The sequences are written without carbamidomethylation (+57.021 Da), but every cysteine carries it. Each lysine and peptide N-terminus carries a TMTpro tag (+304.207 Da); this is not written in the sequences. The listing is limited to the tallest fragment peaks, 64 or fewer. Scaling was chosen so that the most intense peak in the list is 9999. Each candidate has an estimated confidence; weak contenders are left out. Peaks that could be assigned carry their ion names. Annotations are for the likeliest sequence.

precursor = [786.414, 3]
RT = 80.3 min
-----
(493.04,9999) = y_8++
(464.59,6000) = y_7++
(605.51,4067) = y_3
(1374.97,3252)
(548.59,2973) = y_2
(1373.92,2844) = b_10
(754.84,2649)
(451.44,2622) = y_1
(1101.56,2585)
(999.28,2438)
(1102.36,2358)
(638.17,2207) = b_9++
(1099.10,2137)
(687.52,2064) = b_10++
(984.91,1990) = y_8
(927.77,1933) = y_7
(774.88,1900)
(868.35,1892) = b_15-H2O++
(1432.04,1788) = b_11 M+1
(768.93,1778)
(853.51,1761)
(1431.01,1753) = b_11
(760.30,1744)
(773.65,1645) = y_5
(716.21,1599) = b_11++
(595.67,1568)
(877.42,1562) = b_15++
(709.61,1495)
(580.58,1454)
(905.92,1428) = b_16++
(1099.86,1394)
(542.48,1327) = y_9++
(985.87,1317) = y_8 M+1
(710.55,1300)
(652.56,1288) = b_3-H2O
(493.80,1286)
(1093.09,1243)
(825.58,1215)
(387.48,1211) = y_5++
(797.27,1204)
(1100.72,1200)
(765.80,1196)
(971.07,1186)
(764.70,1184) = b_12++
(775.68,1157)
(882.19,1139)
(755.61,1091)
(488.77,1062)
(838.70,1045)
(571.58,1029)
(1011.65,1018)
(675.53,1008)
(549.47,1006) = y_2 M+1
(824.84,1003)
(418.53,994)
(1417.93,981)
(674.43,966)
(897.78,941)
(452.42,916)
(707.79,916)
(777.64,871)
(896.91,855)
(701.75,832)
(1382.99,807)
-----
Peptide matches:
1. FAFSSEDEGVGPGPAGPK	very likely, 90%
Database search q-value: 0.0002 | From protein: Microtubule-associated serine/threonine-protein kinase 3 (MAST3, O60307) | Species: Homo sapiens | Observed mass: 2356.220 Da

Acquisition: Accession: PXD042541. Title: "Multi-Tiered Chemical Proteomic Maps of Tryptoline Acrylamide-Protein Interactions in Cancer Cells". The sample derives from Homo sapiens. Conditions of this sample: strain: Ramos; material: cells. Proteins were digested with trypsin. Fragmentation technique: CID. The fragment scans are low resolution (about ±0.5 m/z).